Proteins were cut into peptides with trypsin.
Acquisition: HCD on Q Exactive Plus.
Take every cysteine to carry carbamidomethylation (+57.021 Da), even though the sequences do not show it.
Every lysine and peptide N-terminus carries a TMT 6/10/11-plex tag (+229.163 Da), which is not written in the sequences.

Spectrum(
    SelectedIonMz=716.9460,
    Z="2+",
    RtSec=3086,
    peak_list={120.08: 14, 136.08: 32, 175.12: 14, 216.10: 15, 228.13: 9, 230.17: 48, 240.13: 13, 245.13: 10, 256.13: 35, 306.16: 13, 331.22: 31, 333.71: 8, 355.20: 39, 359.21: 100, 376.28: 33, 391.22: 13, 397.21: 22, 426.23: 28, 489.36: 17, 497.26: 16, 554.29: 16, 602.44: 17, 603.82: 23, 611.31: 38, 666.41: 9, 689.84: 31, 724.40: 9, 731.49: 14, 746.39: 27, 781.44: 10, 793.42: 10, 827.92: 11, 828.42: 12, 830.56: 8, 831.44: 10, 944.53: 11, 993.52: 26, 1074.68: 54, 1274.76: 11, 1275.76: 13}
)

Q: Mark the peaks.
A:
120.08: imm F
230.17: whole tag
331.22: a(1)
359.21: b(1)
376.28: y(1)
489.36: y(2)
602.44: y(3)
731.49: y(4)
830.56: y(5)
831.44: b(5)
944.53: b(6)
1074.68: y(7)

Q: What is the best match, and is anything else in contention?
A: EPFVELLK
Probability correct: 0.99

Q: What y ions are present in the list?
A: y1, y2, y3, y4, y5 and y7.